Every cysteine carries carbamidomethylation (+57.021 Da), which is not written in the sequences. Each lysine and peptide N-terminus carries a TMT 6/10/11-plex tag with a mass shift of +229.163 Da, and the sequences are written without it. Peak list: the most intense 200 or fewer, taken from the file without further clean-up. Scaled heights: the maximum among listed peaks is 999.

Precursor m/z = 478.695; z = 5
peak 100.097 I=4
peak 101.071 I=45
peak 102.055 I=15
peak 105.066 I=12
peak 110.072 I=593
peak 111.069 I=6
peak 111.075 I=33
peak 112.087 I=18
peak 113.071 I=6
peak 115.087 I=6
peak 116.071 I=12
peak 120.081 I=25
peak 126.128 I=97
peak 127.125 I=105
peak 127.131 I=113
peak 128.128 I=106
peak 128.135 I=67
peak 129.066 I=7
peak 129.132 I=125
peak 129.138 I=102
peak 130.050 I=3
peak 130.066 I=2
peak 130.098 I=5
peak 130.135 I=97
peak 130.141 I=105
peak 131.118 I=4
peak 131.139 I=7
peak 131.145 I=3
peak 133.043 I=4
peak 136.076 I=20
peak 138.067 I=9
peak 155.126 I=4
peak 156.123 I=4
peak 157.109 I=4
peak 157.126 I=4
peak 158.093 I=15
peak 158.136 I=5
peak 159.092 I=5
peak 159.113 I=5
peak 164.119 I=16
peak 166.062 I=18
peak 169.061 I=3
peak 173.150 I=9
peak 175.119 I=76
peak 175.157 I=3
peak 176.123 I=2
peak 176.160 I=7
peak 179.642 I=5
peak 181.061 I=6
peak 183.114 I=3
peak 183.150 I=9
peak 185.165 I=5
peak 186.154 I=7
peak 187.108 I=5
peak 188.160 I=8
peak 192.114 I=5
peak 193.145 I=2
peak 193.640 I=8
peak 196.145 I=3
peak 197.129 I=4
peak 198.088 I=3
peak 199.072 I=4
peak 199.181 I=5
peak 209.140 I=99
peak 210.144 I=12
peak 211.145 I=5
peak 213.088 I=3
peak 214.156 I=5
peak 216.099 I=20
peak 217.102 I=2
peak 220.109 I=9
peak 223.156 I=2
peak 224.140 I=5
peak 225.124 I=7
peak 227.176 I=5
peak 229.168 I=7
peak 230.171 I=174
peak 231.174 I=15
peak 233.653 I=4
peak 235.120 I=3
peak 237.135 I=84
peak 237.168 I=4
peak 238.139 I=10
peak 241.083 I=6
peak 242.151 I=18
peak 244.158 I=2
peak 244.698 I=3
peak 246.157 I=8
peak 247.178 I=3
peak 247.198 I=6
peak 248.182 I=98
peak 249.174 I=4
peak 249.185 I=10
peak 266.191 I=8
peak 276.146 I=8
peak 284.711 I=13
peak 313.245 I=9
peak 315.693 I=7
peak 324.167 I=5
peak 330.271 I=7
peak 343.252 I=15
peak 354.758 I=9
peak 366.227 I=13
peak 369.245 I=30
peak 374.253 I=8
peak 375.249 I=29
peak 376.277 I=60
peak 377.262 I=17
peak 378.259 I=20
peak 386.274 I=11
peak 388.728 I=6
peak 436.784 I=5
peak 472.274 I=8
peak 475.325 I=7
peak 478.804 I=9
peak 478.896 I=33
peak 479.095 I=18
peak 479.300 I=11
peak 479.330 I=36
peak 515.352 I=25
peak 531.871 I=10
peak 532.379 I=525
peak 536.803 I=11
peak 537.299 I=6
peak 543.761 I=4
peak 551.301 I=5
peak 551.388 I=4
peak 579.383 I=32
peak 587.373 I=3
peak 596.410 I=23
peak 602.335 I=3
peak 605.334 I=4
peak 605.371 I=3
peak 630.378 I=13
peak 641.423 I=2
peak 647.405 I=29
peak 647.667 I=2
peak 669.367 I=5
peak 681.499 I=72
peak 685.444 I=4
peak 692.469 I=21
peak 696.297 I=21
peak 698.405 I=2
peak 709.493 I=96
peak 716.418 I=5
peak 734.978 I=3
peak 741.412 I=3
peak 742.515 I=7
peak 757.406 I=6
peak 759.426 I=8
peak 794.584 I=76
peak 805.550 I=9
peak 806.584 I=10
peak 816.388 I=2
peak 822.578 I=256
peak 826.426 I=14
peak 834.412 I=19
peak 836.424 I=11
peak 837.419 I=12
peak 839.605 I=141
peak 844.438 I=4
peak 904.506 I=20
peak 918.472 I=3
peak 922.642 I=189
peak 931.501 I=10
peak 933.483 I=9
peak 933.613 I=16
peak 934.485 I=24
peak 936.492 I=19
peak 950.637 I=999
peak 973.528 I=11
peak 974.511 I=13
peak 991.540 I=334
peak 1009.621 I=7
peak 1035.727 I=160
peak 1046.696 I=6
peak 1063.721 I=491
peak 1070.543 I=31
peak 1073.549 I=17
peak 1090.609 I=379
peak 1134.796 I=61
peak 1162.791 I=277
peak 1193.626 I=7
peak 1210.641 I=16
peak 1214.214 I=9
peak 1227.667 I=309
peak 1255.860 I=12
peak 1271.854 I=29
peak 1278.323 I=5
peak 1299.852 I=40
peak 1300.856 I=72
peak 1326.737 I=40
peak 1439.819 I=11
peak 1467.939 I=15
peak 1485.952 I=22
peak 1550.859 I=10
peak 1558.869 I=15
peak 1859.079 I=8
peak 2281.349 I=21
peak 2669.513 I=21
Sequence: RPLILQLVHVSQEDKR (0.99)
Mods: only the fixed ones; Formula: C101[13C]8H187N29[15N]2O28; Calculated monoisotopic mass: 2388.4371 Da; Bonds covered: 14 of 15; Measured neutral mass: 2388.439 Da; Order not shown by the fragments: P2-L3
Fragment matches: y1 +R 175.119, y2 +K 532.379, y3 +D 647.405, y4 2+ +E 388.728, y5 +Q 904.506, y6 +S 991.540, y7 +V 1090.609, y8 +H 1227.667, y9 +V 1326.737, y10 +L 1439.819, b1 +R 386.274, b1 2+ 193.640, b3 +PL 596.410, b4 +I 709.493, b5 +L 822.578, b6 +Q 950.637, b7 +L 1063.721, b8 +V 1162.791, b9 +H 1299.852, b11 +VS 1485.952, y1-H2O 157.109, y1-NH3 158.093, y2-NH3 515.352, y3-NH3 630.378, y3-NH3 2+ 315.693, y4-NH3 759.426, y6-H2O 973.528, y6-NH3 974.511, y7-H2O 2+ 536.803, y8-NH3 1210.641, y8-H2O 2+ 605.334, y11-NH3 1550.859, b2-NH3 2+ 233.653, b3-NH3 579.383, b4-NH3 692.469, b5-NH3 805.550, b6-NH3 933.613, b7-NH3 1046.696, b9-H2O 2+ 641.423, b11-H2O 1467.939, a4 681.499, a5 794.584, a6 922.642, a7 1035.727, a8 1134.796, a9 1271.854, int VS-CO 159.113, int PL-CO 183.150, int VS 187.108, int SQ-H2O 198.088, int LI-CO 199.181, int VH-CO 209.140, int PL 211.145, int LQ-CO 214.156, int SQ 216.099, int LI 227.176, int VH 237.135, int LQ 242.151, int HVS 324.167, int EDK 602.335, immonium Q 101.071, immonium E 102.055, immonium H 110.072, immonium R-NH3 112.087, intact tag 230.171, tag reporter 126.128, tag reporter 127.125, tag reporter 127.131, tag reporter 128.128, tag reporter 128.135, tag reporter 129.132, tag reporter 129.138, tag reporter 130.135, tag reporter 130.141, tag reporter 131.139, tag reporter 131.145, immonium H isotope 111.075, y1 isotope 176.123, int VH-CO isotope 210.144, int SQ isotope 217.102, intact tag isotope 231.174, int VH isotope 238.139

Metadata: Organism of origin: Homo sapiens. Recorded for this sample: strain: iPSC line with NKX2-1 GFP and SFTPC tdTomato reporters; material: iPSC-derived alveolar epithelial type 2 cells; genotype: doxycycline-inducible KRAS G12D in AAVS1; extract: whole proteome; tmt mix: doxycycline vs vehicle. The proteins underwent trypsin digestion. These spectra were measured on Q Exactive HF-X. Fragment m/z values are singly charged equivalents where a charge could be assigned, and as recorded otherwise.